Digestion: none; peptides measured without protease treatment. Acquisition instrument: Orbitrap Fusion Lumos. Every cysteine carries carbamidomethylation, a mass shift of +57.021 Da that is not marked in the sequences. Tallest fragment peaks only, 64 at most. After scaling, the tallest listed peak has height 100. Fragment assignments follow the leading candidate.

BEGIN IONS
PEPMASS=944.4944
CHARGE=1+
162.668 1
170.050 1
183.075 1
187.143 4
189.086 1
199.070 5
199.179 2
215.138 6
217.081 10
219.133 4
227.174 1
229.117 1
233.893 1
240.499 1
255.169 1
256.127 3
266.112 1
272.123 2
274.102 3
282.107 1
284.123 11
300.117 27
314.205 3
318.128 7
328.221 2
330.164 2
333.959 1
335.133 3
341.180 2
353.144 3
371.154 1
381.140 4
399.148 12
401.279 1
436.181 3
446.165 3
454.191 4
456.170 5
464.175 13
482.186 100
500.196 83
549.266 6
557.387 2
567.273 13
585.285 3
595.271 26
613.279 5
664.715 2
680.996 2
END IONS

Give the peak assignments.
y2 (219.133) | b2 (183.075) | b3 (284.123) | b4 (399.148) | b5 (500.196) | b6 (613.279) | y3-H2O (314.205) | b4-H2O (381.140) | b5-H2O (482.186) | b6-H2O (595.271) | a3 (256.127) | a4 (371.154) | a6 (585.285) | internal TI-CO (187.143) | internal TD-CO (189.086) | internal TD-H2O (199.070) | internal IL-CO (199.179) | internal TI (215.138) | internal TD (217.081) | internal IL (227.174) | internal TDT-H2O (300.117) | internal TDT (318.128) | internal TIL (328.221) | internal DTI (330.164)

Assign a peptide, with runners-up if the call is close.
[-17.0265]-QATDTILTV
How sure: secure, 99%